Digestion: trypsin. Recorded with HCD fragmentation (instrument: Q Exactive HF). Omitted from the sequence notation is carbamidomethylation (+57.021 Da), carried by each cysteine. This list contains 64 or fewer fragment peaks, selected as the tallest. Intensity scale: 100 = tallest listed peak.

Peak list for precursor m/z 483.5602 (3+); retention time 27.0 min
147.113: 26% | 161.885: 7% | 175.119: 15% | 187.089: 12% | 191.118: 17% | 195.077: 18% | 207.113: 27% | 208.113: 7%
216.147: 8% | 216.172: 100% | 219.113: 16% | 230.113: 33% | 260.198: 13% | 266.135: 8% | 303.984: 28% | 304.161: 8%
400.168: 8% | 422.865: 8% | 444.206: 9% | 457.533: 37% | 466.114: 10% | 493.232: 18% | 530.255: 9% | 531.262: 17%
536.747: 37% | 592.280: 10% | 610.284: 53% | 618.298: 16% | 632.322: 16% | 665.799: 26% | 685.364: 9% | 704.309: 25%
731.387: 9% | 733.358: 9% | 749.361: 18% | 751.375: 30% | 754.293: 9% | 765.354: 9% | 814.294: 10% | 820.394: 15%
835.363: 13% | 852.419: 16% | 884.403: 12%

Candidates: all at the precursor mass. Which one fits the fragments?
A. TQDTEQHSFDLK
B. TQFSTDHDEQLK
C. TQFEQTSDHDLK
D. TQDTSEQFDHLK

Option B.

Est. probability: 99%
What each peak is: 147.113 y1, 260.198 y2, 632.322 y5, 884.403 y7, 493.232 y8(2+), 536.747 y9(2+), 610.284 y10(2+), 230.113 b2, 751.375 y6-H2O, 665.799 y11-NH3(2+), 400.168 b7-H2O(2+)